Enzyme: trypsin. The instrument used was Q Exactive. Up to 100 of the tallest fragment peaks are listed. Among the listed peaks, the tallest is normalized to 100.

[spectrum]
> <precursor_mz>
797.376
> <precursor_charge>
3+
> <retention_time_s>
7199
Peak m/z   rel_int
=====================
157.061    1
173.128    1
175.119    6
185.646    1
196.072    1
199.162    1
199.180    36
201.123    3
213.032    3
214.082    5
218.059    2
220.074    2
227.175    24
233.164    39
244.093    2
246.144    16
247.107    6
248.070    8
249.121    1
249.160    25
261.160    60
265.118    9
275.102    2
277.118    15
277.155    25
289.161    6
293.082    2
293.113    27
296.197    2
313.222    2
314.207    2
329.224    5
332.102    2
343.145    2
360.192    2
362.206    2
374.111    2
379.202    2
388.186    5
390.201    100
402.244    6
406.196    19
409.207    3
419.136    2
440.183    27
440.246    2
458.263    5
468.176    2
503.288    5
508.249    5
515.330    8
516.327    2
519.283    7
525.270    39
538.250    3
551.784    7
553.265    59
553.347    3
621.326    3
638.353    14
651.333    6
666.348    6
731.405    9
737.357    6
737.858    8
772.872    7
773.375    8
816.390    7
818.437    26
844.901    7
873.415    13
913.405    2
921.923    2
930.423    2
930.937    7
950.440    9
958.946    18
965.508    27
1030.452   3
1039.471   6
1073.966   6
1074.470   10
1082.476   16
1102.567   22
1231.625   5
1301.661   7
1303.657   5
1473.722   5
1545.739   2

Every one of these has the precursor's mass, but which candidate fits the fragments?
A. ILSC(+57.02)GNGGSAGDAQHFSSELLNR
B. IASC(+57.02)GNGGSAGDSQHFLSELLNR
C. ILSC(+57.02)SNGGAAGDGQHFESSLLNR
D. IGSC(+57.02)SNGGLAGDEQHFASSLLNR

The answer is A. In terms of matched b and y ions, the counts are 20 for A, 5 for B, 12 for C and 9 for D.

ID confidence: 0.99
Fragment matches:
mz,ion
175.119,y1 +R
289.161,y2 +N
402.244,y3 +L
515.330,y4 +L
731.405,y6 +SE
818.437,y7 +S
965.508,y8 +F
1102.567,y9 +H
551.784,y9++
1301.661,y11 +AQ
651.333,y11++
737.357,y13++ +GD
772.872,y14++ +A
816.390,y15++ +S
844.901,y16++ +G
873.415,y17++ +G
958.946,y19++ +GN
1082.476,y21++ +SC(+57.02)
227.175,b2 +IL
314.207,b3 +S
921.923,y18-NH3++
950.440,y19-NH3++
1030.452,y20-NH3++
1073.966,y21-NH3++
296.197,b3-H2O
199.180,a2
244.093,int. AGD
332.102,int. C(+57.02)GN
419.136,int. SC(+57.02)GN
737.858,y13++ iso1
773.375,y14++ iso1
1074.470,y21-NH3++ iso1